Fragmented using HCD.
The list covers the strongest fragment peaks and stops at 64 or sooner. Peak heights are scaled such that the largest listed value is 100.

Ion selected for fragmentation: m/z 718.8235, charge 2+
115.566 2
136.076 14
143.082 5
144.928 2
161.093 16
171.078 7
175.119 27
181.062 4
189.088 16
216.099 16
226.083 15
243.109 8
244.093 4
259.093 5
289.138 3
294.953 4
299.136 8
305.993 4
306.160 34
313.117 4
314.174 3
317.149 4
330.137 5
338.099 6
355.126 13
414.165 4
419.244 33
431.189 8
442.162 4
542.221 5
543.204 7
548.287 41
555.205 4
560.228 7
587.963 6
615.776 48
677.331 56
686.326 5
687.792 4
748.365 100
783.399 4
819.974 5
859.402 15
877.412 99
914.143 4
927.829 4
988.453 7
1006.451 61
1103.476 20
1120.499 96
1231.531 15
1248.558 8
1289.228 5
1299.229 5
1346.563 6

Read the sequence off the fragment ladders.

Precursor: m/z 718.8235; charge: 2+; neutral mass: 1435.632 Da.

Here is the y series, read from the C-terminus and starting from water plus a proton (19.018):
y1 175.119: +156.101 = R
y2 306.160: +131.041 = M
y3 419.244: +113.084 = L/I
y4 548.287: +129.043 = E
y5 677.331: +129.044 = E
y6 748.365: +71.034 = A
y7 877.412: +129.047 = E
y8 1006.451: +129.039 = E
y9 1120.499: +114.048 = N
y10 1248.558: +128.059 = Q
From the last y ion to the whole peptide (MH+): 188.08 = possibly G + M, or S + T (order not shown)

b ions, from the N-terminus, starting at a proton (1.007):
b2 189.088: +188.081 = possibly G + M, or S + T (order not shown)
b3 317.149: +128.061 = Q
b4 431.189: +114.040 = N
b5 560.228: +129.039 = E

Partial sequence: [188.081]QNEEAEELMR. Read L as L or I.

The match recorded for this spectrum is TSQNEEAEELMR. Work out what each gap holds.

- TS: calculated 188.080, observed 188.081
Peptide mass: 1435.625 Da (calculated).

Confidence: near certain
Fragment annotation: a2 at 161.093, b2-H2O at 171.078, y1 at 175.119, b2 at 189.088, internal-SQ at 216.099, internal-NE-H2O at 226.083, internal-QN at 243.109, internal-NE at 244.093, internal-EE at 259.093, y2-NH3 at 289.138, b3-H2O at 299.136, y2 at 306.160, b3 at 317.149, b4-NH3 at 414.165, y3 at 419.244, b4 at 431.189, b5-H2O at 542.221, b5-NH3 at 543.204, y4 at 548.287, b5 at 560.228, y10-H2O++ at 615.776, y5 at 677.331, y6 at 748.365, y7-H2O at 859.402, y7 at 877.412, y8-H2O at 988.453, y8 at 1006.451, y9-NH3 at 1103.476, y9 at 1120.499, y10-NH3 at 1231.531, y10 at 1248.558